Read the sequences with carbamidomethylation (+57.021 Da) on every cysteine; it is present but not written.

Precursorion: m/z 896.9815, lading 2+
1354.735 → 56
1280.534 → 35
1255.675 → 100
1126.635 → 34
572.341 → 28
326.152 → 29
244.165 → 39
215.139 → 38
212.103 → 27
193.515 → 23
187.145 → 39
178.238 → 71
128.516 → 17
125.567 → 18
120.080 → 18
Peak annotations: y2 = 244.165; y5 = 572.341; y10 = 1126.635; y11 = 1255.675; y12 = 1354.735; b2 = 212.103; b3 = 326.152
Best hit: NPNLVENLVNNTNLPK
Confidence: 0.90
Formula: C77H129N23O26
Calculated monoisotopic mass: 1791.9479 Da
Precursor error: +0.3 ppm
Bonds covered: 7 of 15
Taxon: Trichoplusia ni
Neutral mass: 1791.948 Da

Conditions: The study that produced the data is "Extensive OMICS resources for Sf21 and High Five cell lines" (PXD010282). Organisms in this study: Spodoptera frugiperda and Trichoplusia ni. Sample conditions: strain: High Five; material: cells; extract: tryptic peptides, high pH reversed-phase prefractionated; method: MaxQuant Andromeda peak list, HCD FTMS. The enzyme used for digestion was trypsin. Processing: isotope clusters collapsed and converted to charge 1; other peaks left as measured.